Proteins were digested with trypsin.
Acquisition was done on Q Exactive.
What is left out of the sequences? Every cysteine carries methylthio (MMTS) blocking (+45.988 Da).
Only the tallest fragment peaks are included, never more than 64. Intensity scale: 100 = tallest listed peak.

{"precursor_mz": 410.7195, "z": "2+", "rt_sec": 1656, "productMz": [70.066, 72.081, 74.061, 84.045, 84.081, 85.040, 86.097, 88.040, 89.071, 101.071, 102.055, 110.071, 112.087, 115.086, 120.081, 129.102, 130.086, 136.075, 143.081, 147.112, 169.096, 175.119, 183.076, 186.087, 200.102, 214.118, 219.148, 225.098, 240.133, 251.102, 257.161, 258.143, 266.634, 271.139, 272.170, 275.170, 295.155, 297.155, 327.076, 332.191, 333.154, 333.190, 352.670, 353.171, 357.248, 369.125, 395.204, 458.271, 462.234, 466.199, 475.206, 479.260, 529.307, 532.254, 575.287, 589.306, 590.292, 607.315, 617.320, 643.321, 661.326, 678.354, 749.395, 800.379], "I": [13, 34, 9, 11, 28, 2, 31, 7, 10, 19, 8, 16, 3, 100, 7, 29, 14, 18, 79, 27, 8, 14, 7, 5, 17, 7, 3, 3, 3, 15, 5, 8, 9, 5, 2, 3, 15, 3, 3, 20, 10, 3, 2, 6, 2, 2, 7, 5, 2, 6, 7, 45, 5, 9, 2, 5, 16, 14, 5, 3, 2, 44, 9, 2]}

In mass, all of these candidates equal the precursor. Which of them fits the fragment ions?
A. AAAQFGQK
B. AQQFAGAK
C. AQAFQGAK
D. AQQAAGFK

Option: A; peptide: AAAQFGQK.

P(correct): 0.99
Explained peaks: a2 (115.086); b2 (143.081); y4 (479.260); y6 (678.354); y1-H2O (129.102); imm K-NH3 (84.081); y1 (147.112); y3 (332.191); imm Q (101.071); internal-AQ (200.102); y5-NH3 (590.292); y1-NH3 (130.086); y5 (607.315); imm Q-NH3 (84.045); internal-QFG (333.154); y7 (749.395); y2-NH3 (258.143); b3 (214.118); imm F (120.081); internal-AAQ (271.139); y2-H2O (257.161); internal-GQ (186.087); y4(2+) (240.133); y2 (275.170); y6-NH3 (661.326); y4-NH3 (462.234)